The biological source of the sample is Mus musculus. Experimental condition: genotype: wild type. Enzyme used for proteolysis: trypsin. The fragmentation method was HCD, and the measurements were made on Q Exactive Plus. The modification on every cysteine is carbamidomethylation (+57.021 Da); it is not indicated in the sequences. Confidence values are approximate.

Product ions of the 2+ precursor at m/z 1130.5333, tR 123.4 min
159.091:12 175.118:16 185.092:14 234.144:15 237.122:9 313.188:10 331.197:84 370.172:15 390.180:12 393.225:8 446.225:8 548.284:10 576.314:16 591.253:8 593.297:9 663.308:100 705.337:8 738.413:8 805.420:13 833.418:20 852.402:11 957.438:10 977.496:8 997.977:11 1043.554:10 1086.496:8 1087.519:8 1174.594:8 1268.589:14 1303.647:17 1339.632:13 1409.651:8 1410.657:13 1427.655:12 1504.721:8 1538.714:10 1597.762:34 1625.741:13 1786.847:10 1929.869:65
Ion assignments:
* 185.09 = internal PS
* 234.14 = y2
* 313.19 = y3-H2O
* 331.20 = y3
* 446.23 = y4
* 548.28 = b4
* 593.30 = y5
* 663.31 = b5
* 805.42 = a7
* 833.42 = b7
* 852.40 = y7-H2O
* 957.44 = y8
* 1043.55 = b9
* 1174.59 = b10
* 1303.65 = b11
* 1409.65 = y12-H2O
* 1410.66 = y12-H2O 13C
* 1427.66 = y12
* 1504.72 = b13
* 1597.76 = y14
* 1929.87 = b16
Hits:
1. YREVN[Deamidated]GLPIMESNYFDPSK 99%
Modifications: deamidation on N5 | Elemental formula: C101H150N24O33S | Calculated mass: 2259.0518 Da | Precursor mass error: +0.1 ppm | Backbone bonds with an ion: 11 of 18 | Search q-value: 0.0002 | Protein: NADH dehydrogenase [ubiquinone] 1 beta subcomplex subunit 11, mitochondrial (Ndufb11, O09111)